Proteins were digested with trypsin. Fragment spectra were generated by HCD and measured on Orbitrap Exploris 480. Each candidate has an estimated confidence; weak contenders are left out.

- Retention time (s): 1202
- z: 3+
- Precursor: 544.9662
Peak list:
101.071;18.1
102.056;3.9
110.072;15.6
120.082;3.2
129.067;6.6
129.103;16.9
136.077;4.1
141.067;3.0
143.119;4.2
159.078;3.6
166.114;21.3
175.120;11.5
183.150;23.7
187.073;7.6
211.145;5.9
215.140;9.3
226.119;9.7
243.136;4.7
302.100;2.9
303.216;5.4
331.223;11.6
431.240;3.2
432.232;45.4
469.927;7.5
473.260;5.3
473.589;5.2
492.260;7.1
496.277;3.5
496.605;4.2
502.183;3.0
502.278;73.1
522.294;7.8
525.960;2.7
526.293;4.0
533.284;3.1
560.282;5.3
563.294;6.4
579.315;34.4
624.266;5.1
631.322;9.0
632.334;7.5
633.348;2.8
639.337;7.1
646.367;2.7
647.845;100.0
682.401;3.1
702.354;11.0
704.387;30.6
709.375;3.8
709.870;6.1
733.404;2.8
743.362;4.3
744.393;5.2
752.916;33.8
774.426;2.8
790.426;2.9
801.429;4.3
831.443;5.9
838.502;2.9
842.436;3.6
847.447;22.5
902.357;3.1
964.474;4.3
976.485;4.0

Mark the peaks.
* 175.120 = y1 +R
* 331.223 = y2 +R
* 166.114 = y2(2+)
* 522.294 = y8(2+)
* 579.315 = y9(2+) +N
* 647.845 = y10(2+) +H
* 704.387 = y11(2+) +I
* 469.927 = y11(3+)
* 752.916 = y12(2+) +P
* 502.278 = y12(3+)
* 525.960 = y13(3+) +A
* 129.067 = b2 +GA
* 226.119 = b3 +P
* 774.426 = b8
* 743.362 = y5-17
* 842.436 = y6-17
* 639.337 = y10-17(2+)
* 744.393 = y12-17(2+)
* 101.071 = a2
* 183.150 = int PI-28
* 211.145 = int PI
* 533.284 = int PIHNA
* 646.367 = int PIHNAI
* 110.072 = immonium H
* 526.293 = y13(3+) 13C

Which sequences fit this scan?
- GAPIHNAIVWQDRR, 99%